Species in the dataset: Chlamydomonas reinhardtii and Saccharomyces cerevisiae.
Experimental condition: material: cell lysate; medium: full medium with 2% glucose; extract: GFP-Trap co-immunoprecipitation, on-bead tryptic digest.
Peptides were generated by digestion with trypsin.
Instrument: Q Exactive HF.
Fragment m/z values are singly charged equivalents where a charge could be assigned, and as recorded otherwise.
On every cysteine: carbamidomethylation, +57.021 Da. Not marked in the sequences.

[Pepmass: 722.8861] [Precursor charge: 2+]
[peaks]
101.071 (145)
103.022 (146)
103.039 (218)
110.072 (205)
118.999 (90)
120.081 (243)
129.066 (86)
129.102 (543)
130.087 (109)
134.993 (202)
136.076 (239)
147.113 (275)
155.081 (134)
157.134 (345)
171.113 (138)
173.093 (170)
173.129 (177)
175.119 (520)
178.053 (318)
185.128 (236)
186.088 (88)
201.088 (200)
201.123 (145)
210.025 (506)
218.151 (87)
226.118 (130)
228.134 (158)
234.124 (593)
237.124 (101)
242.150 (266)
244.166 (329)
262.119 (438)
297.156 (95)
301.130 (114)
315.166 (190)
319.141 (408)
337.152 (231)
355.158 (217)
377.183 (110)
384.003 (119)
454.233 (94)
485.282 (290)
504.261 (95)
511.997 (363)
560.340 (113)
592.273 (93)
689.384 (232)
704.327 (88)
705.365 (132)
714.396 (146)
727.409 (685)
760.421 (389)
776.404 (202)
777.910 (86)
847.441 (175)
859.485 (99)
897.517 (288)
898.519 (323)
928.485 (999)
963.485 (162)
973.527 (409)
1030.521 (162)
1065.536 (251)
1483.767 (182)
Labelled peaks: y1 (147.113) | y2 (218.151) | y6 (560.340) | y7 (689.384) | y8 (760.421) | y9 (859.485) | y10 (973.527) | b2 (201.088) | y1-H2O (129.102) | y1-NH3 (130.087) | y2-NH3 (201.123) | b4-H2O (355.158) | b5-H2O (454.233) | a2 (173.093)
Call: EAATVNVAEGTLAAK
Conf.: 99%
Other candidates: none close
Calculated monoisotopic mass: 1443.7569 Da
Intensity explained: 20%
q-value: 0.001
Source protein: RNA-binding protein SRO9 (SRO9, P25567)
Location: 328-342
Protein's organism: Saccharomyces cerevisiae
Order not shown by the fragments: E1-A2, A3-V5, G10-A13